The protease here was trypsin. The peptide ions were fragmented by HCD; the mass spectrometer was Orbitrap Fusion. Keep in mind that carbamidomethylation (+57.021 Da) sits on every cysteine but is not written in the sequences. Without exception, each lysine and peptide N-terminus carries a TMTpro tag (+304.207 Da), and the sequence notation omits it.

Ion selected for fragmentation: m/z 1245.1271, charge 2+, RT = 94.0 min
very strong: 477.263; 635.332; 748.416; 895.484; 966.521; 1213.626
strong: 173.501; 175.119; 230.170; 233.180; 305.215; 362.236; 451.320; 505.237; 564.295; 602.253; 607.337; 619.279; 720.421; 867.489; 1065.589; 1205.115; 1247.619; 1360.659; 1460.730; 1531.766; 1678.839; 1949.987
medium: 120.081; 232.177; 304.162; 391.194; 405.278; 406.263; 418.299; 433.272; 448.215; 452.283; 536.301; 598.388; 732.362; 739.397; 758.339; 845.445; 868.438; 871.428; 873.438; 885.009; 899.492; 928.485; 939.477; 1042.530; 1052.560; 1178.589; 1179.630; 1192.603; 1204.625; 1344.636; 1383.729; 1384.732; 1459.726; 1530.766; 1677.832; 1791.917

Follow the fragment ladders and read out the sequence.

The precursor at m/z 1245.1271 with charge 2+ has a neutral mass of 2488.240 Da.

y-ion ladder, read starting at the C-terminus, from H2O plus a proton (19.018):
y1 175.119: +156.101 = R
y2 304.162: +129.043 = E
y3 391.194: +87.032 = S
y4 448.215: +57.021 = G
y5 505.237: +57.022 = G
y6 619.279: +114.042 = N
y7 732.362: +113.083 = L/I
y8 845.445: +113.083 = L/I
Whole peptide (MH+) minus the last y ion: 1643.80 = an open gap

b series, N-terminal residue first, counted from a proton (1.007):
b1 362.236: +361.229 = G with the terminal +304.21
b2 477.263: +115.027 = D
b3 564.295: +87.032 = S
b4 635.332: +71.037 = A
b5 748.416: +113.084 = L/I
b6 895.484: +147.068 = F
b7 966.521: +71.037 = A
b8 1065.589: +99.068 = V
b9 1179.630: +114.041 = N
b11 1383.729: +204.099 = a gap that could be F + G

Across the two ladders, b 1383.729 to the complement of y 845.445: 261.08 = a gap that could be C(+57.02) + T, or M(+15.99) + N

The steps fix GDSALFAVN{204.099}{261.08}LLNGGSER, where a mass stands for residues that they leave open. Each L may be isoleucine.

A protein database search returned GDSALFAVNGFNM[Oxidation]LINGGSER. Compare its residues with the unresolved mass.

The gap of 204.099 is GF, calculated 204.090.
The gap of 261.08 is NM[Oxidation], calculated 261.078.
Calculated mass 2488.234 Da; observed 2488.240 Da.

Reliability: 99%
Annotation: imm. F 120.081, y1 175.119, y2 304.162, intact tag 305.215, b1 362.236, y3 391.194, y4 448.215, b2 477.263, y5 505.237, a3 536.301, b3 564.295, y6-NH3 602.253, a4 607.337, y6 619.279, b4 635.332, a5 720.421, y7 732.362, b5 748.416, y8 845.445, a6 867.489, y16^2 871.428, b6 895.484, y9-CH4SO 928.485, b7 966.521, y10-CH4SO 1042.530, b8 1065.589, b9 1179.630, y13-CH4SO 1360.659, b11 1383.729, b11 13C 1384.732, y14-CH4SO 1459.726, y15-CH4SO 1530.766, y16-CH4SO 1677.832